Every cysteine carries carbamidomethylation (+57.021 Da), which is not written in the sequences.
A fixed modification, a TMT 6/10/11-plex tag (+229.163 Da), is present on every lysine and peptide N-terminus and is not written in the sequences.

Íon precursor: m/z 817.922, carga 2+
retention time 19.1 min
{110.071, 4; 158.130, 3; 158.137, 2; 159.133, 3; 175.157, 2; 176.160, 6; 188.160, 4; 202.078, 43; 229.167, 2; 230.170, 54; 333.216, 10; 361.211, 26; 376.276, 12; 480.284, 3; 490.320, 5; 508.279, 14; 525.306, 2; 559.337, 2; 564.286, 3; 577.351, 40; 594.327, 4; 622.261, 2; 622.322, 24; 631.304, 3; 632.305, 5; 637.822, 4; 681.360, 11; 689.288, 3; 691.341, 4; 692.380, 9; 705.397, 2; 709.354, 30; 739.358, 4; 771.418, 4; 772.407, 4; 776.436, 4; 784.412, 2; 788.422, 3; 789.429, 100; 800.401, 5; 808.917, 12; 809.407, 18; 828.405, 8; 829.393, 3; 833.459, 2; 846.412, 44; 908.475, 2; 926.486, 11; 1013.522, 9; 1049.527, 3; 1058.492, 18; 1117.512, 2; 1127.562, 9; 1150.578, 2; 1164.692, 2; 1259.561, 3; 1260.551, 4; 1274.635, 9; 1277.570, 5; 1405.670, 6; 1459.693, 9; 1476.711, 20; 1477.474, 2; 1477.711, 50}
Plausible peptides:
1) MFNSHPDSNK - confident
PTMs: only the fixed ones | Explained intensity: 71% | Bonds covered: 9 of 9 | Measured neutral mass: 1633.829 Da | Order taken from the database: none
What each peak is:
* 110.071 = immonium H
* 230.170 = whole tag
* 333.216 = a1
* 361.211 = b1
* 376.276 = y1
* 480.284 = a2
* 490.320 = y2
* 508.279 = b2
* 559.337 = y3-H2O
* 564.286 = y8 2+
* 577.351 = y3
* 594.327 = a3
* 622.322 = b3
* 637.822 = y9 2+
* 681.360 = a4
* 691.341 = b4-H2O
* 692.380 = y4
* 709.354 = b4
* 771.418 = y5-H2O
* 772.407 = y5-NH3
* 789.429 = y5
* 808.917 = p-H2O 2+
* 809.407 = p-NH3 2+
* 828.405 = b5-H2O
* 829.393 = b5-NH3
* 846.412 = b5
* 908.475 = y6-H2O
* 926.486 = y6
* 1013.522 = y7
* 1058.492 = b7
* 1127.562 = y8
* 1259.561 = b9
* 1274.635 = y9

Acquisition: Species sampled: Chryseobacterium sp. P567. Sample conditions: strain: WX1; material: cells; time: 24 h; medium: doxycycline degradation medium. The proteins had been digested by trypsin. The mass spectrometer used was Orbitrap Exploris 480, with HCD as the fragmentation method.